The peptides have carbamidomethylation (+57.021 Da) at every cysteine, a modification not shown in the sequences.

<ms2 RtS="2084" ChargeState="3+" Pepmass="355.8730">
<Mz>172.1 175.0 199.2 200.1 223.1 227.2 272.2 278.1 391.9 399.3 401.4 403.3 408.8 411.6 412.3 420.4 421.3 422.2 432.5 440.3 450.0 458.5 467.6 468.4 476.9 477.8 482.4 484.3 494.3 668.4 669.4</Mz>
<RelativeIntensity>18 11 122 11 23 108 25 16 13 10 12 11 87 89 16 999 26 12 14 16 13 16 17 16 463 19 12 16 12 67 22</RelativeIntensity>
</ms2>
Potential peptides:
- ILGNPSHTVK - 0.99
Calculated monoisotopic mass: 1064.5978 Da | Precursor error: -0.6 ppm | Organism: Bdellovibrio bacteriovorus
Identified fragments: y6 668.4, y8++ 420.4, y9++ 476.9, b2 227.2, a2 199.2, y8-H2O++ or y8-NH3++ 411.6, y6 iso1 669.4

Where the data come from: Enzyme: trypsin. MS/MS fragmentation: CID. The fragment scans are low resolution (about ±0.5 m/z).